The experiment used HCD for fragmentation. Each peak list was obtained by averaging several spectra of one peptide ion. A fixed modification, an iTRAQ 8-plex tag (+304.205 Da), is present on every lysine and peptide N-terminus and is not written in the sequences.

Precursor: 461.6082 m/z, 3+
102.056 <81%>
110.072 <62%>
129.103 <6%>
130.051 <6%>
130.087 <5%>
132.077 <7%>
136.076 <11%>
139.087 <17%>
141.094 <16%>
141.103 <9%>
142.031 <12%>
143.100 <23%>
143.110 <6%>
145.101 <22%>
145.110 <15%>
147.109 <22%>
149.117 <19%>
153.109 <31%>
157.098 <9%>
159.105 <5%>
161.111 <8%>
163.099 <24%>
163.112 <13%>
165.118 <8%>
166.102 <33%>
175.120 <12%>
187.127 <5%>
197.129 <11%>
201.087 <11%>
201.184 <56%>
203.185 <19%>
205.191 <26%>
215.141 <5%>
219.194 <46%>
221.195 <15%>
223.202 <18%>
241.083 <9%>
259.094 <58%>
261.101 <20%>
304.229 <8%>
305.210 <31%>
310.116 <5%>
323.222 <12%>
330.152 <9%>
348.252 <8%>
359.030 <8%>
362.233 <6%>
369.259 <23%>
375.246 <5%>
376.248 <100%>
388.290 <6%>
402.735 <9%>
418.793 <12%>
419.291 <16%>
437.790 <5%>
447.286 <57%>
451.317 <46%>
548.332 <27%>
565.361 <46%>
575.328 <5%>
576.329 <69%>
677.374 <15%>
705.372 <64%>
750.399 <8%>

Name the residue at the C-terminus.
Lysine, symbol K.

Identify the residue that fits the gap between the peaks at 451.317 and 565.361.
A difference of 114.044 is observed; it matches asparagine (N), residue mass 114.043.

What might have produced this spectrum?
  AAEELNK (confidence 99%)

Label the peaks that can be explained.
E immonium: 102.06
tag ion: 305.21
a1: 348.25
b1: 376.25
a2: 419.29
b2: 447.29
y1: 451.32
a3: 548.33
y2: 565.36
b3: 576.33
a4: 677.37
b4: 705.37

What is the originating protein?
Alkyl hydroperoxide reductase subunit F (ahpF, P35340), residues 203 to 209.

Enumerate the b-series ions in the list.
b1, b2, b3 and b4.

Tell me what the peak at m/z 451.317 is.
The peak at m/z 451.317 comes from y1, that is, the last residue (K), charge 1+.

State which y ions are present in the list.
y1 and y2.